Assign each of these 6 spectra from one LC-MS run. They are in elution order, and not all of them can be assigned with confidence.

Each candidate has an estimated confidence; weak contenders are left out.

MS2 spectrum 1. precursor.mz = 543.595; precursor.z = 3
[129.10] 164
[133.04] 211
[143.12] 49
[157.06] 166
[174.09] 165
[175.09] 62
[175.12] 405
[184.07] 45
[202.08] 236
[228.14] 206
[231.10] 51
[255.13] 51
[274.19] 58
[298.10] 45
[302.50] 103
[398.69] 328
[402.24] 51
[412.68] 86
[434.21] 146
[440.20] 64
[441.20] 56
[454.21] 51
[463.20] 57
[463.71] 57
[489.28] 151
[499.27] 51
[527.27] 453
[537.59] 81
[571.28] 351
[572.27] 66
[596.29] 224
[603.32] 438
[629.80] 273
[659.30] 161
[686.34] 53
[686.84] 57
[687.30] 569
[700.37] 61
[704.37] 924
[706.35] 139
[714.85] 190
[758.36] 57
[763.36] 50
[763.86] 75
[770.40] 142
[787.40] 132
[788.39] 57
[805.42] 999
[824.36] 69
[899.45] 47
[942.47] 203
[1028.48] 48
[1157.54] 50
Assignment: RAPW(ox)C(cam)HTTNSQVR, probability 0.65; alternatively RAP(ox)WC(cam)HTTNSQVR, probability 0.05
The doubt is over which residue is modified.
Measured neutral mass: 1627.763 Da
Identified fragments (first sequence):
133.04: imm(C(cam))
174.09: int(NS-CO)
175.12: y1+
184.07: int(NS-H2O)
202.08: int(NS)
228.14: b2+
255.13: b4-H2O++
274.19: y2+
298.10: int(C(cam)H)
402.24: y3+
412.68: b6++
463.20: b7++
489.28: y4+
527.27: b4+
537.59: precursor-H2O+++
603.32: y5+
687.30: b5+
704.37: y6+
787.40: y7-H2O+
788.39: y7-NH3+
805.42: y7+
824.36: b6+
942.47: y8+

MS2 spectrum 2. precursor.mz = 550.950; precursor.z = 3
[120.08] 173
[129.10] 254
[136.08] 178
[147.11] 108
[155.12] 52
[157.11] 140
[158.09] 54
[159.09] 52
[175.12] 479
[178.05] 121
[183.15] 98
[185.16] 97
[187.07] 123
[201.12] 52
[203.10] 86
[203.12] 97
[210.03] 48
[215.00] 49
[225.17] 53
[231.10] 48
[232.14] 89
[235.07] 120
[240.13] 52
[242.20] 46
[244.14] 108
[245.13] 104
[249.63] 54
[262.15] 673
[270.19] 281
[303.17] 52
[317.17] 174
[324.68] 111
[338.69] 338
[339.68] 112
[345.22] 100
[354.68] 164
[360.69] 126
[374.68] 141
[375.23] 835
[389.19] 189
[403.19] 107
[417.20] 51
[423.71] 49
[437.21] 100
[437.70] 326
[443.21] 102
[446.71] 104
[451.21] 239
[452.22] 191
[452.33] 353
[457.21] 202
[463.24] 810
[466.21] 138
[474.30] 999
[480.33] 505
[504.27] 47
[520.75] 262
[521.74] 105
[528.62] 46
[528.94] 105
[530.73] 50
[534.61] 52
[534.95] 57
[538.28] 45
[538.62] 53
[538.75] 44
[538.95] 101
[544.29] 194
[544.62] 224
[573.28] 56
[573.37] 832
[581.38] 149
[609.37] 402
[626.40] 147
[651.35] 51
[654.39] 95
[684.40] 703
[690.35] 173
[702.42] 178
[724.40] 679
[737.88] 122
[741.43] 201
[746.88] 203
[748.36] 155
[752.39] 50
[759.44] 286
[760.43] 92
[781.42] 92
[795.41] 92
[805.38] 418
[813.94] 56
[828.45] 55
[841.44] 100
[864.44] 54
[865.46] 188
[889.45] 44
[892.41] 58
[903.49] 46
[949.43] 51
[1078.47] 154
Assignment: RIPIEDGSGEVVLSR, carrying an aluminium ion in place of three protons (+23.958 Da) at an undetermined site, probability 0.90
Protein's organism: Homo sapiens; Measured neutral mass: 1649.828 Da
Identified fragments:
157.11: y1-H2O+
158.09: y1-NH3+
175.12: y1+
187.07: int(GE)
201.12: int(LS)
242.20: a2+
244.14: y2-H2O+
245.13: y2-NH3+
262.15: y2+
270.19: b2+
317.17: b5++
374.68: b6++
375.23: y3+
403.19: b7++
437.70: b8-H2O++
446.71: b8++
452.33: a4+
466.21: b9-H2O++
474.30: y4+
480.33: b4+
530.73: b10-H2O++
573.37: y5+
684.40: y6-H2O+
702.42: y6+
741.43: y7-H2O+
748.36: b6+
759.44: y7+
805.38: b7+
828.45: y8-H2O+
892.41: b8+
903.49: y9+
949.43: b9+
1078.47: b10+

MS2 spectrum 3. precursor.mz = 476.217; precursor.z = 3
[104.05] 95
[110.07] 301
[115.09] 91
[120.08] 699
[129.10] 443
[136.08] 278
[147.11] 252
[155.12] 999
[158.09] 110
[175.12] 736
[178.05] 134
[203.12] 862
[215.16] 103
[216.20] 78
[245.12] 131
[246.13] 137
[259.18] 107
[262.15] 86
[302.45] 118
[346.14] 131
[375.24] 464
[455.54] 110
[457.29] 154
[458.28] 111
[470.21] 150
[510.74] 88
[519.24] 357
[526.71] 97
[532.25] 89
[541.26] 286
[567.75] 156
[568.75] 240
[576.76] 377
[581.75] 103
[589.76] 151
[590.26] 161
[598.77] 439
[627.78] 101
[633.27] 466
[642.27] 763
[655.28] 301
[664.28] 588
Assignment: VMDKYTFELSR plus a calcium ion in place of two protons (+37.947 Da), site not determined, probability 0.90
Protein's organism: Homo sapiens; Measured neutral mass: 1425.629 Da
Identified fragments:
104.05: imm(M)
120.08: imm(F)
136.08: imm(Y)
158.09: y1-NH3+
175.12: y1+
203.12: a2+
245.12: y2-NH3+
262.15: y2+
346.14: b3+
375.24: y3+
470.21: precursor-H2O+++
526.71: b8++
532.25: y8-H2O++
541.26: y8++
589.76: y9-H2O++
590.26: y9-NH3++
598.77: y9++
655.28: y10-H2O++
664.28: y10++

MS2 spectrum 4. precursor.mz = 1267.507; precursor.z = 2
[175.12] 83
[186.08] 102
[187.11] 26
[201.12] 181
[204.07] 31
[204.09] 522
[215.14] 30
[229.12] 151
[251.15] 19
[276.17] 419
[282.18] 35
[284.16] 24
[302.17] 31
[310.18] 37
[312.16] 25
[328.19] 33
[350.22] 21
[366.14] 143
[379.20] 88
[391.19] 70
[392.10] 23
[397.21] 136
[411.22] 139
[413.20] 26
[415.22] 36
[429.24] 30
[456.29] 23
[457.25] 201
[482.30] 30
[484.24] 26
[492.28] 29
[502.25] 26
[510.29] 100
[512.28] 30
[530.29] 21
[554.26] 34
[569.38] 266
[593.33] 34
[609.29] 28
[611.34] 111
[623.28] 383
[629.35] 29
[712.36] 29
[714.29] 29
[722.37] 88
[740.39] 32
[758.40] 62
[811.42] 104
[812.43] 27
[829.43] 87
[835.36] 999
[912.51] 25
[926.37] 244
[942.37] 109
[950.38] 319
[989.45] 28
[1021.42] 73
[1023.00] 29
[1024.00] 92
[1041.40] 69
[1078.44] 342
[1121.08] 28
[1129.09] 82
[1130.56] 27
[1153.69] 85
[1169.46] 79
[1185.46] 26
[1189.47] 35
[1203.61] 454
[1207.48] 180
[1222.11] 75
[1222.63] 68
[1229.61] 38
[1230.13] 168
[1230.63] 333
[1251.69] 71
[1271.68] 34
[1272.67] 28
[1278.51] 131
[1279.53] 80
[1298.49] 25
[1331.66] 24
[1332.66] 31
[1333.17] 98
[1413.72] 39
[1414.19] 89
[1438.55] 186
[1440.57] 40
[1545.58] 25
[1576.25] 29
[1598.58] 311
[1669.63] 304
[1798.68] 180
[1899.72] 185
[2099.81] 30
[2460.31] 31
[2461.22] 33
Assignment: not identified
Measured neutral mass: 2532.999 Da

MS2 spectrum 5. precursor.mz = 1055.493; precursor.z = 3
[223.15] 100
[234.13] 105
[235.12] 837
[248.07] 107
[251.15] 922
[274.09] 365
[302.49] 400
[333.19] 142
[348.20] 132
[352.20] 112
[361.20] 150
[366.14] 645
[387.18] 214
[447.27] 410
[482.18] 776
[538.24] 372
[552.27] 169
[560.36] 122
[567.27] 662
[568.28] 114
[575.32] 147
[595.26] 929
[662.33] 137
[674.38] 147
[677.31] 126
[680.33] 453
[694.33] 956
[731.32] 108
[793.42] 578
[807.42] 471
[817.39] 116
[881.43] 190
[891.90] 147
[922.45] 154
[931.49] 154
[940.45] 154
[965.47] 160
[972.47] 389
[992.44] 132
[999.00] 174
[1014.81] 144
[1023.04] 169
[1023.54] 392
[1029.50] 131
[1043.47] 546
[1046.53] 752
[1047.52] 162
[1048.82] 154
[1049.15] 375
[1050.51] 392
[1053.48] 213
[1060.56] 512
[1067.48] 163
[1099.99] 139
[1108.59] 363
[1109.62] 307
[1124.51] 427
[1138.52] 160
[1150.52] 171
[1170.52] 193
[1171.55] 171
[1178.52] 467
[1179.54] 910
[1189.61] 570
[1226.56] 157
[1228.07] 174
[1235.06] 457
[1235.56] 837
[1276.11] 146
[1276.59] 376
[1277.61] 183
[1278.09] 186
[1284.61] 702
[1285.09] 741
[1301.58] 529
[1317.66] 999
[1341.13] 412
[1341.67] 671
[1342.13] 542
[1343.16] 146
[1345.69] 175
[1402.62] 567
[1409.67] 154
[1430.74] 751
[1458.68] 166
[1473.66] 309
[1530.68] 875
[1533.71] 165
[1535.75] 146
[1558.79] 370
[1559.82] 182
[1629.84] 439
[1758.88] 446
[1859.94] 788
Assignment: C(cam)SPHLVLSALTSDNH(ox)GATYAFSGTHYWR, probability 0.30
Measured neutral mass: 3163.457 Da
Identified fragments:
248.07: b2+
348.20: int(PHL)
361.20: y2+
447.27: int(PHLV)
482.18: b4+
567.27: a5+
595.26: b5+
694.33: b6+
807.42: b7+
965.47: b9+
1053.48: y8+
1060.56: b10-H2O+
1124.51: y9+
1170.52: y21-H2O++
1179.54: y21++
1276.59: y23-H2O++
1342.13: y24++
1402.62: b26++

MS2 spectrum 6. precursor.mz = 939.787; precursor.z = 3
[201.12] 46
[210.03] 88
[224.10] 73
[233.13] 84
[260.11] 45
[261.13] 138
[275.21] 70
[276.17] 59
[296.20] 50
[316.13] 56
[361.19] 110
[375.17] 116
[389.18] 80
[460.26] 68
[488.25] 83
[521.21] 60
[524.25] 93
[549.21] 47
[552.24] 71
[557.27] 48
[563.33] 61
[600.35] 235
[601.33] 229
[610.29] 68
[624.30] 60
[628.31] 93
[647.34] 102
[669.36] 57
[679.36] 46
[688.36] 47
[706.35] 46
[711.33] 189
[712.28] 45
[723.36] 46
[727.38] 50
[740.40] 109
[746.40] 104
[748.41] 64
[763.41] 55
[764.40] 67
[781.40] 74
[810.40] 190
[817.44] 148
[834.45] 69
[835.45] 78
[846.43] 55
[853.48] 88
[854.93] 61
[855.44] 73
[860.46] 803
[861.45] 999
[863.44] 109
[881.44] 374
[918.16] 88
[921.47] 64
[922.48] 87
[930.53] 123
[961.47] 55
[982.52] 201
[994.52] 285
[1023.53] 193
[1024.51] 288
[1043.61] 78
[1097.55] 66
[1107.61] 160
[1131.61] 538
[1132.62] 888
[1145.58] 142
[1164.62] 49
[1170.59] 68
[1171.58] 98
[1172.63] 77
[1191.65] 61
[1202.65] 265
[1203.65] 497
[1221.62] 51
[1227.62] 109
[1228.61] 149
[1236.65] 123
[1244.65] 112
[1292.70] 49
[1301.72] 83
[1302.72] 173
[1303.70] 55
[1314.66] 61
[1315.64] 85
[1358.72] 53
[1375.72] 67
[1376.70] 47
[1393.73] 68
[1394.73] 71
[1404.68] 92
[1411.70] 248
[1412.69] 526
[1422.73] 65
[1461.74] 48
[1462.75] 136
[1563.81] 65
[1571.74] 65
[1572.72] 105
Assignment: LLQ(deam)EGQ(deam)ALEYVC(cam)PSGFYPYPVQTR, probability 0.40; alternatively LLQEGQ(deam)ALEYVC(cam)PSGFYPYPVQTR as its M+1 isotope, probability 0.15; alternatively LLQ(deam)EGQALEYVC(cam)PSGFYPYPVQTR as its M+1 isotope, probability 0.05; alternatively LLQEGQ(deam)ALEYVC(cam)PSGFYPYPVQ(deam)TR, probability 0.05
Measured neutral mass: 2816.339 Da
Identified fragments (first sequence):
276.17: y2+
600.35: y5+
706.35: y12++
763.41: y6+
855.44: b8+
860.46: y7+
1023.53: y8+
1170.59: y9+
1171.58: y9+ isotope
1227.62: y10+
1228.61: b11-H2O+
1314.66: y11+
1411.70: y12+
1571.74: y13+
1572.72: b14-H2O+

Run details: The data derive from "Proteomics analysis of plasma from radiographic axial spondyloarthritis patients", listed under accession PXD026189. This one is from Homo sapiens. Conditions of this sample: material: depleted plasma; time: baseline; treatment: none (pre-treatment); clinical group: axial spondyloarthritis, responder. Protease for the digest: trypsin. MS/MS acquired on Q Exactive HF.